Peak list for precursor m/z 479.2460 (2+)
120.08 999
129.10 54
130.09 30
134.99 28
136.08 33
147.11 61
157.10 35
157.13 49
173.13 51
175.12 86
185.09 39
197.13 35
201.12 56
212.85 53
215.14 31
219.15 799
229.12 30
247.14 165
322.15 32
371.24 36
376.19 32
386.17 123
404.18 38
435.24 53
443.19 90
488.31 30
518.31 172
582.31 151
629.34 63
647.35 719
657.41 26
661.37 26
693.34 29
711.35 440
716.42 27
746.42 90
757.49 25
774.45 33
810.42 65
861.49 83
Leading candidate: FVEFLM[Oxidation]R 0.99
Modified residues: oxidation on M6; Calculated monoisotopic mass: 956.4790 Da; Intensity explained: 79%; Cleavages seen: 6 of 6; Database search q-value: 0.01; Neutral mass: 956.477 Da; Residues the ladder does not order: none
Explained peaks: 120.08 (imm F), 175.12 (y1), 201.12 (internal VE-CO), 219.15 (a2), 229.12 (internal VE), 247.14 (b2), 322.15 (y2), 371.24 (y3-CH4SO), 376.19 (b3), 435.24 (y3), 518.31 (y4-CH4SO), 582.31 (y4), 647.35 (y5-CH4SO), 693.34 (y5-H2O), 711.35 (y5), 746.42 (y6-CH4SO), 810.42 (y6)

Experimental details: Sample: Nicotiana benthamiana. The sample: material: leaf; extract: streptavidin-enriched biotinylated proteins; treatment: biotin labelling; method: Q Exactive HF, top7; pooled peak list. Digestion was done with trypsin. Multiply charged fragments may be listed at their singly charged m/z, since the data were charge-deconvoluted.